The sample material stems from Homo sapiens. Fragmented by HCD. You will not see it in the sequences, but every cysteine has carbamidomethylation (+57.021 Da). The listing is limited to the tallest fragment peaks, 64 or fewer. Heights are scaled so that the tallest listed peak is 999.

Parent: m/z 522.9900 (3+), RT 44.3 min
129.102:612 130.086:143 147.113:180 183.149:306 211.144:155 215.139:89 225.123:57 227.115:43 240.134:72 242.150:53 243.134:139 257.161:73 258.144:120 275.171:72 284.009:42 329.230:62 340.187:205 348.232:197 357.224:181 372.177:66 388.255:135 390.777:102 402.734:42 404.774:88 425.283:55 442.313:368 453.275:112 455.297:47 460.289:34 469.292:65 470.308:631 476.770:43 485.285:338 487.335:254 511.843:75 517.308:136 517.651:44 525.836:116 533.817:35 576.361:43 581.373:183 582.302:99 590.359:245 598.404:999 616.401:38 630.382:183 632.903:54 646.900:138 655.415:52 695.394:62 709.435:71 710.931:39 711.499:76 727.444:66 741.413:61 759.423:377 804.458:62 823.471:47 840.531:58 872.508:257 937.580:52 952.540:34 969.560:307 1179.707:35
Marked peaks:
147.113: y1 +K
275.171: y2 +Q
388.255: y3 +L
630.382: y5 +LE
759.423: y6 +E
872.508: y7 +L
969.560: y8 +P
485.285: y8²⁺
357.224: b3 +RSL
470.308: b4 +L
598.404: b5 +K
348.232: b6²⁺ +P
404.774: b7²⁺ +L
937.580: b8 +E
469.292: b8²⁺
525.836: b9²⁺ +L
1179.707: b10 +E
590.359: b10²⁺
646.900: b11²⁺ +L
710.931: b12²⁺ +Q
129.102: y1-H2O
130.086: y1-NH3
257.161: y2-H2O
258.144: y2-NH3
741.413: y6-H2O
952.540: y8-NH3
476.770: y8-NH3²⁺
227.115: b2-NH3
581.373: b5-NH3
460.289: b8-H2O²⁺
329.230: a3
442.313: a4
183.149: int(PL-CO)
211.144: int(PL)
215.139: int(LE-CO)
225.123: int(LE-H2O)
242.150: int(LQ)
243.134: int(LE)
340.187: int(PLE)
372.177: int(ELE)
695.394: int(PLELEL)
What it could be:
#1 RSLLKPLELELQK (confidence 99%)
Modified residues: none | Theoretical neutral mass: 1565.9505 Da | Precursor error: -1.5 ppm | Matched intensity: 82% | Backbone bonds with an ion: 10 of 12 | Source protein: Glucoside xylosyltransferase 1 (GXYLT1, Q4G148) | Position in protein: 396-408 | Species: Homo sapiens